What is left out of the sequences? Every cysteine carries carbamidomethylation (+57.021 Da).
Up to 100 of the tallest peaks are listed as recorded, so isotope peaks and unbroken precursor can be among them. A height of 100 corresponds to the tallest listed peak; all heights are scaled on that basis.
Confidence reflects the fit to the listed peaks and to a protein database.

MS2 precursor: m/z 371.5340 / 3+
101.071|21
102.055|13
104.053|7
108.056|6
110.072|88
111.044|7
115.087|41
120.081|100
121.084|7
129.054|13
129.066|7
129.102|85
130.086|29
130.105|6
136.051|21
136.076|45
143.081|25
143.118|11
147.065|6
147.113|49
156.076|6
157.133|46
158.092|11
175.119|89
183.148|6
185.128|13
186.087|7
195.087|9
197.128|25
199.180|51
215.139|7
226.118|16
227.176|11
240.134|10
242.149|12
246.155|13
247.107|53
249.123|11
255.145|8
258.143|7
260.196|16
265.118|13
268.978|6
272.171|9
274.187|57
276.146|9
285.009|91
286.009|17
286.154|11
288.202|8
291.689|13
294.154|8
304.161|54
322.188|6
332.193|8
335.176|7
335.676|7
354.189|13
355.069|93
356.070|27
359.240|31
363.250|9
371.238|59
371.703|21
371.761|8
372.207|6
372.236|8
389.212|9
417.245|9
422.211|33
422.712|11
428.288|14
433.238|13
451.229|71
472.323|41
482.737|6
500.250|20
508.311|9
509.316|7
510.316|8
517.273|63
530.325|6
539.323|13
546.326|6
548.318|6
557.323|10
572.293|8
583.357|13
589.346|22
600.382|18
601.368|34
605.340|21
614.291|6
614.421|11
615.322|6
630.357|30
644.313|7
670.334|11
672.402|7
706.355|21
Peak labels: 147.113 is y_1, 332.193 is y_3, 433.238 is y_4, 546.326 is y_5, 706.355 is y_6, 422.211 is y_7++, 500.250 is y_9++, 129.102 is y_1-H2O, 130.086 is y_1-NH3, 258.143 is y_2-NH3, 143.118 is a_2, 101.071 is imm. Q, 110.072 is imm. H, 130.105 is y_1-H2O 13C, 422.712 is y_7++ 13C
ID: LGVHCITGQK
Est. probability: 90%
Formula: C47H81N15O14S
Calculated mass: 1111.5808 Da
Intensity explained: 19%
Backbone bonds with an ion: 7 of 9
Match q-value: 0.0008
Source protein: Serine/threonine-protein kinase BRSK1 (Brsk1, Q5RJI5)
Organism: Mus musculus
Neutral mass: 1111.580 Da

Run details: The biological material was derived from Mus musculus. Sample details: genotype: wild type; material: forebrain; extract: integral membrane fraction (carbonate-extracted); time: adult. Digestion: trypsin.